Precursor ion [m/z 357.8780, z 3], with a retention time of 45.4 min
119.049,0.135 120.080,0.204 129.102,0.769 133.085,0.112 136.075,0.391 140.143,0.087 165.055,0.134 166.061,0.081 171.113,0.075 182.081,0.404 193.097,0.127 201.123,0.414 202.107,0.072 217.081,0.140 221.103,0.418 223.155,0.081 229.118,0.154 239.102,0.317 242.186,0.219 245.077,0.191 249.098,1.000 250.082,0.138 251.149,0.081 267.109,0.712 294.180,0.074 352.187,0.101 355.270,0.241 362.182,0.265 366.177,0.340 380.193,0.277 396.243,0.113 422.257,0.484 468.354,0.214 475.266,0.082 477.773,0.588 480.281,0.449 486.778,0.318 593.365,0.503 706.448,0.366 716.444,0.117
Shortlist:
1. VEHILKIGY 99%
Elemental formula: C51H82N12O13 | Precursor error: -0.2 ppm | Share of listed intensity explained: 73% | Backbone bonds with an ion: 8 of 8 | From protein: Cytosolic 5'-nucleotidase 3A (NT5C3A, Q9H0P0) | Location: 291-299 | Organism: Homo sapiens | Order not fixed by the main ion series: none
Fragment assignments:
119.049,0.135[n/a] 120.080,0.204[n/a] 129.102,0.769[n/a] 133.085,0.112[n/a] 136.075,0.391[immonium Y] 140.143,0.087[n/a] 165.055,0.134[n/a] 166.061,0.081[n/a] 171.113,0.075[int IG] 182.081,0.404[y1] 193.097,0.127[n/a] 201.123,0.414[a2] 202.107,0.072[n/a] 217.081,0.140[n/a] 221.103,0.418[n/a] 223.155,0.081[int HI-28] 229.118,0.154[b2] 239.102,0.317[y2] 242.186,0.219[int LK] 245.077,0.191[n/a] 249.098,1.000[int EH-18] 250.082,0.138[n/a] 251.149,0.081[int HI] 267.109,0.712[int EH] 294.180,0.074[n/a] 352.187,0.101[y3] 355.270,0.241[int ILK] 362.182,0.265[int EHI-18] 366.177,0.340[b3] 380.193,0.277[int EHI] 396.243,0.113[n/a] 422.257,0.484[y7(2+)] 468.354,0.214[int ILKI] 475.266,0.082[n/a] 477.773,0.588[y8-18(2+)] 480.281,0.449[y4] 486.778,0.318[y8(2+)] 593.365,0.503[y5] 706.448,0.366[y6] 716.444,0.117[n/a]

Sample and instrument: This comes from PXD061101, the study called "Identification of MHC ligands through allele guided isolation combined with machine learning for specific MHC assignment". Sample source (organism): Homo sapiens. The study tests how the acetonitrile concentration used to elute MHC class I ligands from C18 cartridges changes which ligands are recovered, including modified peptides and allele-specific ligands. Immunoprecipitated MHC eluates from one cell line lysate were split and eluted with 5%, 20%, 35%, 50% acetonitrile or a sequential mix. The data also support a new MHC class I ligand prediction algorithm. Sample details: strain: LP-1; material: cell line MHC class I immunopeptides; extract: 20% acetonitrile C18 elution. Sample preparation did not include digestion with a protease. The instrument in this experiment was Q Exactive; ions were fragmented by HCD.